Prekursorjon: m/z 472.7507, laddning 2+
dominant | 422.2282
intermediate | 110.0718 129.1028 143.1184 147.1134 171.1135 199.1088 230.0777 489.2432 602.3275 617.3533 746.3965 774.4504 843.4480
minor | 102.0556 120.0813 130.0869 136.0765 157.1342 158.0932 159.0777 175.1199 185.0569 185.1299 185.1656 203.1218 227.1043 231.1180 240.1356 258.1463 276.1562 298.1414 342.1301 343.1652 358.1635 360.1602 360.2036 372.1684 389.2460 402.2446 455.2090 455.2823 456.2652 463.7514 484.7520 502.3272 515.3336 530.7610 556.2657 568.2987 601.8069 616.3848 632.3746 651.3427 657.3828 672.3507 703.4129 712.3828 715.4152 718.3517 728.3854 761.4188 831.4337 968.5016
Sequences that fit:
1) TPEDLIEK (prob. 50%)
2) TPEDLLEK (prob. 50%)
These differ only by I and L, which have the same mass.
Explained peaks for the first candidate:
- 102.0556: imm(E)
- 129.1028: y1-H2O
- 130.0869: y1-NH3
- 147.1134: y1
- 171.1135: a2
- 199.1088: b2
- 227.1043: internal-PE
- 258.1463: y2-H2O
- 276.1562: y2
- 342.1301: internal-PED
- 358.1635: internal-EDL
- 422.2282: y7 2+
- 463.7514: precursor-H2O 2+
- 502.3272: y4
- 556.2657: b5
- 568.2987: internal-PEDLI
- 617.3533: y5
- 651.3427: b6-H2O
- 728.3854: y6-H2O
- 746.3965: y6
- 843.4480: y7

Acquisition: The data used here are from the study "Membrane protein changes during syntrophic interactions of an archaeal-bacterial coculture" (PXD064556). Organisms in this study: Nitratidesulfovibrio vulgaris str. Hildenborough and Methanococcus maripaludis S2. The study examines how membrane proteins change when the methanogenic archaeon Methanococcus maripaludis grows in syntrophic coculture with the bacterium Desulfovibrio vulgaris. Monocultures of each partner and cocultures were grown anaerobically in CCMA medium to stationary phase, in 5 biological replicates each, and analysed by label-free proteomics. Experimental condition: material: whole cells; medium: CCMA medium, anaerobic, 37 °C; time: stationary phase. Protease used: trypsin. Acquired on Orbitrap Exploris 480 with HCD.